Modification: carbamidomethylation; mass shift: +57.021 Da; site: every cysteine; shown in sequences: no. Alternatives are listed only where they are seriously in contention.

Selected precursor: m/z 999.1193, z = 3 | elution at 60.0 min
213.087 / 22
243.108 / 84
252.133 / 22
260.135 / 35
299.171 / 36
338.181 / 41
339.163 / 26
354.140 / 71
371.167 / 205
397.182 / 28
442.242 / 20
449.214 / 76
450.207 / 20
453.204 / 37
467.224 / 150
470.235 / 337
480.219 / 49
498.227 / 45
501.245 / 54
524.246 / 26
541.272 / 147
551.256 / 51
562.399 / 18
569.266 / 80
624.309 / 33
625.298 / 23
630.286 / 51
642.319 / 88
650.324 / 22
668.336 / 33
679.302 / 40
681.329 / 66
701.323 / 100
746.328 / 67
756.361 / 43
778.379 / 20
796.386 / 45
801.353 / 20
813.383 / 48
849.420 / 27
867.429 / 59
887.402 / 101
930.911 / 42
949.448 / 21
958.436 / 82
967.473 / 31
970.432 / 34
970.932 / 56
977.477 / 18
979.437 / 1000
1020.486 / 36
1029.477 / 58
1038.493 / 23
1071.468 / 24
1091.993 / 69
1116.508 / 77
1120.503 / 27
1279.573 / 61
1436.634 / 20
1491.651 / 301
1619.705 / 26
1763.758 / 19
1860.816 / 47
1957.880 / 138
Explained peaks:
  338.181 y2 +YR
  501.245 y3 +Y
  630.286 y4 +E
  701.323 y5 +A
  887.402 y6 +W
  958.436 y7 +A
  1029.477 y8 +A
  1116.508 y9 +S
  1279.573 y10 +Y
  1491.651 y12 +PD
  746.328 y12²⁺
  1619.705 y13 +Q
  1763.758 y15 +GS
  1860.816 y16 +P
  930.911 y16²⁺
  1957.880 y17 +P
  979.437 y17²⁺
  1091.993 y20²⁺ +PGA
  1120.503 y21²⁺ +G
  243.108 b2 +[Carbamyl]-QA
  371.167 b3 +Q
  470.235 b4 +V
  541.272 b5 +A
  642.319 b6 +T
  756.361 b8 +GG
  813.383 b9 +G
  1038.493 b12 +PGA
  801.353 y13-H2O²⁺
  970.432 y17-H2O²⁺
  970.932 y17-NH3²⁺
  354.140 b3-NH3
  453.204 b4-NH3
  524.246 b5-NH3
  624.309 b6-H2O
  625.298 b6-NH3
  681.329 b7-H2O
  949.448 b11-H2O
  1020.486 b12-H2O
  442.242 a4
  213.087 PD internal
  252.133 PPG internal
  299.171 AQV internal
  339.163 PPGS internal
  467.224 PPGSQ internal
Assignment: [Carbamyl]-QAQVATGGGPGAPPGSQPDYSAAWAEYYR, secure
Modifications: carbamylation on the N-terminus
Formula: C132H187N37O44
Calculated monoisotopic mass: 2994.3533 Da
Backbone bonds with an ion: 21 of 28
Protein: Far upstream element-binding protein 2 (KHSRP, Q92945)
Location: 655-683
Protein's organism: Homo sapiens
Neutral mass: 2994.336 Da

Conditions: The biological material was derived from Homo sapiens. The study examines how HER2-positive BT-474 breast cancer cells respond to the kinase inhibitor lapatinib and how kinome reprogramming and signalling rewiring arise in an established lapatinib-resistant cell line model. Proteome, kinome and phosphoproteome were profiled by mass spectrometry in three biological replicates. Sample details: strain: BT-474; material: cultured breast cancer cells; extract: full proteome, hydrophilic strong anion exchange fractionation; fraction: 21. Proteolysis was carried out with trypsin. Precursors were fragmented using HCD.